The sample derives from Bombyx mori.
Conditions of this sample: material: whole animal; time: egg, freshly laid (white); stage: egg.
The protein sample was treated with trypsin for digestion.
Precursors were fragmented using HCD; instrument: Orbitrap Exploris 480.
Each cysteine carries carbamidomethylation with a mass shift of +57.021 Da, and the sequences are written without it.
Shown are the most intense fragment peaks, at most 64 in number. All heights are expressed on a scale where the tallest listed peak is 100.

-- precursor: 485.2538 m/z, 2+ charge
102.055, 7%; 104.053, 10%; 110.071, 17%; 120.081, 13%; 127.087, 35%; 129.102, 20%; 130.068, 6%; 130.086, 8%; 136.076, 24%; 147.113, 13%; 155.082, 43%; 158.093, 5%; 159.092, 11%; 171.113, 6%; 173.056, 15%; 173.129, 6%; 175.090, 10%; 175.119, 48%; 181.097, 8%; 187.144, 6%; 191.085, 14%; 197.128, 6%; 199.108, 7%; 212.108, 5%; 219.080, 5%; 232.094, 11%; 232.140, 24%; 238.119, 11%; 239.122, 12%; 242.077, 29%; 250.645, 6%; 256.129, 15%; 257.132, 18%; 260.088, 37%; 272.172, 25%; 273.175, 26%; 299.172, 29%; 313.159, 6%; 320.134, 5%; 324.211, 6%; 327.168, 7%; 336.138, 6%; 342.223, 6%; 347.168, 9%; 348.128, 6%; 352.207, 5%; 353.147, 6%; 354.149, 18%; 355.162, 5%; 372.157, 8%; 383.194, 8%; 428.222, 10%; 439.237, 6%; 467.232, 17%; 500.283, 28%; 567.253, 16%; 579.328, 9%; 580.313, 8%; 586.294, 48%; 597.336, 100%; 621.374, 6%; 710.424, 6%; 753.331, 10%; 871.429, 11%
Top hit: DGSLPPLDR (99%)
PTMs: none
Chemical formula: C41H68N12O15
Calculated monoisotopic mass: 968.4927 Da
Precursor mass error: +0.3 ppm
Intensity explained: 35%
Backbone bonds with an ion: 5 of 8
Taxon: Bombyx mori
Observed mass: 968.493 Da
Order taken from the database: D1-G2, P6-D8
Matched peaks:
- 597.336: y_5
- 175.119: y_1
- 260.088: b_3
- 242.077: b_3-H2O
- 299.172: y_5++
- 500.283: y_4
- 173.056: b_2
- 232.094: a_3
- 579.328: y_5-H2O
- 580.313: y_5-NH3
- 250.645: y_4++
- 710.424: y_6
- 158.093: y_1-NH3
- 355.162: b_4-H2O